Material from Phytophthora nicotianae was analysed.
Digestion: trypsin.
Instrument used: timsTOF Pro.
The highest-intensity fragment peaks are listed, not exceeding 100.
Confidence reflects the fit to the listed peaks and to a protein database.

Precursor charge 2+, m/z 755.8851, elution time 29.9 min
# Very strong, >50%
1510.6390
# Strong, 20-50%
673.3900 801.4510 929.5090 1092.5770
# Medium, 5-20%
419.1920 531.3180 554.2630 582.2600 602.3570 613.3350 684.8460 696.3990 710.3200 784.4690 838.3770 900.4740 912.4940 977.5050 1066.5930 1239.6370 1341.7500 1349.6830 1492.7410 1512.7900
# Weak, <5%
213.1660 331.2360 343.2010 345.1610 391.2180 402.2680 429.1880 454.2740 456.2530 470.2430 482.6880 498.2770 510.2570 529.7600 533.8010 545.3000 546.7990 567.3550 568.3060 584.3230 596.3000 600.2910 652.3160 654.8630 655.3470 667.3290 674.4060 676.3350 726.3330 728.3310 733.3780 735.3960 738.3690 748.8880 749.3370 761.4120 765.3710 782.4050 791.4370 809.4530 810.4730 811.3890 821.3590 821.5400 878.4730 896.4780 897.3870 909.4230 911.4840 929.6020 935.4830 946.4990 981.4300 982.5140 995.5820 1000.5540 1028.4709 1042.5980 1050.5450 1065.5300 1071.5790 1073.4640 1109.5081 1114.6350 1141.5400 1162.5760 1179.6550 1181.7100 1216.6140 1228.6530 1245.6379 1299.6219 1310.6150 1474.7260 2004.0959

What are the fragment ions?
331.2360 y3, 402.2680 y4, 531.3180 y5, 602.3570 y6, 673.3900 y7, 801.4510 y8, 929.5090 y9, 1092.5770 y10, 546.7990 y10(2+), 1239.6370 y11, 684.8460 y12(2+), 419.1920 b4, 582.2600 b5, 710.3200 b6, 838.3770 b7, 909.4230 b8, 1109.5081 b10, 912.4940 y9-NH3, 456.2530 y9-H2O(2+), 676.3350 y12-NH3(2+), 821.3590 b7-NH3, 554.2630 a5

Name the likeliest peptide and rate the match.
* AAQ[+0.9840]FYQQAAEALAK: 98%

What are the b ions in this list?
b4, b5, b6, b7, b8 and b10.

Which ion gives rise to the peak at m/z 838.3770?
What appears at m/z 838.3770 is b7, namely the first 7 residues (AAQFYQQ), charge 1+.